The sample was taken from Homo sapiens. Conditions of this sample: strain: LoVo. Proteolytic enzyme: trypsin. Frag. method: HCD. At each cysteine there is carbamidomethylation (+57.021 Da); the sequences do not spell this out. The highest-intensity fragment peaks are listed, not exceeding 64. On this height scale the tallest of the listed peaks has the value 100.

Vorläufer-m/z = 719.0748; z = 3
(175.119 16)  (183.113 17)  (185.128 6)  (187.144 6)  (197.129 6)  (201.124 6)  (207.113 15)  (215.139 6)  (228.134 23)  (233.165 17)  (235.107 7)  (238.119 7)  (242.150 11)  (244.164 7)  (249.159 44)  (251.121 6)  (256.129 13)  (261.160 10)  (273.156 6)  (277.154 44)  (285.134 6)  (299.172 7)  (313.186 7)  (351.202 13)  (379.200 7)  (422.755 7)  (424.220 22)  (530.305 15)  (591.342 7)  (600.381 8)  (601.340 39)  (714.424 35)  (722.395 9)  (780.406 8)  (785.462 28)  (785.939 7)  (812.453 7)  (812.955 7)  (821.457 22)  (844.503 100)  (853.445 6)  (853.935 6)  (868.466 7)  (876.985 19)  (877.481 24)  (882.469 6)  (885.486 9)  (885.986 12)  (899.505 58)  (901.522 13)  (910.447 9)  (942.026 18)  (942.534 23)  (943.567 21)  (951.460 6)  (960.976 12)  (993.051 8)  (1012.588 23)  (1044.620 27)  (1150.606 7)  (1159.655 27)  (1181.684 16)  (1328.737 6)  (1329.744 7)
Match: [Carbamyl]-KTLQALEFHTVPFQLLAR
Reliability: confident, 98%
Modified residues: carbamylation on the N-terminus
Monoisotopic mass: 2154.1950 Da
Explained intensity: 34%
From protein: Galectin-3-binding protein (LGALS3BP, Q08380)
Taxon: Homo sapiens
Neutral mass: 2154.203 Da
Peak identities: 175.119 [y1]; 600.381 [y5]; 844.503 [y7]; 422.755 [y7(2+)]; 943.567 [y8]; 1044.620 [y9]; 1181.684 [y10]; 591.342 [y10(2+)]; 1328.737 [y11]; 785.939 [y13(2+)]; 821.457 [y14(2+)]; 885.486 [y15(2+)]; 942.026 [y16(2+)]; 273.156 [b2]; 812.453 [y14-H2O(2+)]; 256.129 [b2-NH3]; 313.186 [int(LQA)]; 812.955 [y14-H2O(2+)+i]; 885.986 [y15(2+)+i]; 942.534 [y16(2+)+i]; 1329.744 [y11+i]